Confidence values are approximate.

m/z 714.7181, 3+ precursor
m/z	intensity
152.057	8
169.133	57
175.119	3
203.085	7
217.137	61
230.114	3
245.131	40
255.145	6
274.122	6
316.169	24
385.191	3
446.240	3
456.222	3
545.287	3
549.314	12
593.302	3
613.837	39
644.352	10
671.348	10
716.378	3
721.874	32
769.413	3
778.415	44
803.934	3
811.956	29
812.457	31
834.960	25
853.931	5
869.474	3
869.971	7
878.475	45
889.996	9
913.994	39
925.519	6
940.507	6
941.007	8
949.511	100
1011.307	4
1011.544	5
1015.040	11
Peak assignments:
175.119	y1 +R
549.314	y9++
613.837	y10++ +E
671.348	y11++ +D
721.874	y12++ +T
778.415	y13++ +L
834.960	y14++ +L
878.475	y15++ +S
913.994	y16++ +A
949.511	y17++ +A
1015.040	y18++ +M
245.131	b2 +LM
316.169	b3 +A
255.145	y2-NH3
869.474	y7-H2O
769.413	y13-H2O++
940.507	y17-H2O++
941.007	y17-NH3++
456.222	b5-H2O
217.137	a2
203.085	MA internal
230.114	AAS internal
274.122	MAA internal
Sequences that fit:
#1 LMAASLLTDEPLRLTNMPR, probability 0.99
Mods: none; Formula: C92H160N26O28S2; Theoretical neutral mass: 2141.1337 Da; Precursor error: -0.6 ppm; Explained intensity: 74%; Protein match: UDP-N-acetylglucosamine 1-carboxyvinyltransferase (murA, B8GZB1); Residues: 28-46; Organism: Caulobacter vibrioides

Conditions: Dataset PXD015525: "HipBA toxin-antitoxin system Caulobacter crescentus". The origin of the sample is Caulobacter vibrioides NA1000. Conditions of this sample: strain: NA1000; material: cells; genotype: wild type; time: exponential phase; medium: PYE; extract: SCX fraction, IMAC phosphopeptide enrichment. Proteins were cut into peptides with trypsin. Fragmentation was carried out by HCD, with Q Exactive as the instrument.